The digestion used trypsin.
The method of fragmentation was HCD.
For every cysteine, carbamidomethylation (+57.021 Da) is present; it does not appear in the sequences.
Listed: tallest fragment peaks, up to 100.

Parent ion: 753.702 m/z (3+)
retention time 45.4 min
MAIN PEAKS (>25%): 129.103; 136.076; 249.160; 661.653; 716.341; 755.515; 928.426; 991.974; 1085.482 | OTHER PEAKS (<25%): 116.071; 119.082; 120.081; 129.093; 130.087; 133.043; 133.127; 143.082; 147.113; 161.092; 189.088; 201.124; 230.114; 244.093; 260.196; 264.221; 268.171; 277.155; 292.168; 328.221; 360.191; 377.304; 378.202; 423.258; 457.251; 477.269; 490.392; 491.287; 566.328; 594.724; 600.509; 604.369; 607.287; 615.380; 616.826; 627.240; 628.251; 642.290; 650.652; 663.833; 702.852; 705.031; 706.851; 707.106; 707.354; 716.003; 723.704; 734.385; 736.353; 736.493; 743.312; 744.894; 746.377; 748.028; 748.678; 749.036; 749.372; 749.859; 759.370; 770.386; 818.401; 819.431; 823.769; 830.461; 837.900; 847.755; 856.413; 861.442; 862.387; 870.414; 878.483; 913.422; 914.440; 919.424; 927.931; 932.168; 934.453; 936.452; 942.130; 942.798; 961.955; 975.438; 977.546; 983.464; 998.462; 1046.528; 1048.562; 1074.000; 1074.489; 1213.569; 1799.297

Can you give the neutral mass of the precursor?
It is 2258.084 Da, since (m/z − 1.00728) × 3 gives that value.

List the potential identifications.
  LYKDNQGNLKGDGLCCYLK: firm

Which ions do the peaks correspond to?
{"y1": 147.113, "y2": 260.196, "y3": 423.258, "y5": 743.312, "y6": 856.413, "y7": 913.422, "y9": 1085.482, "y10": 1213.569, "y10^2+": 607.287, "y11^2+": 663.833, "y13^2+": 749.372, "y15^2+": 870.414, "y16^2+": 927.931, "y17^2+": 991.974, "y17^3+": 661.653, "y18^3+": 716.003, "b2": 277.155, "b9": 1046.528, "y1-H2O": 129.103, "y1-NH3": 130.087, "y16-NH3^2+": 919.424, "y17-NH3^2+": 983.464, "a2": 249.160, "parent-NH3^3+": 748.028, "immonium C(cam)": 133.043, "immonium Y": 136.076, "y18^3+ M+1": 716.341, "y16^2+ M+1": 928.426}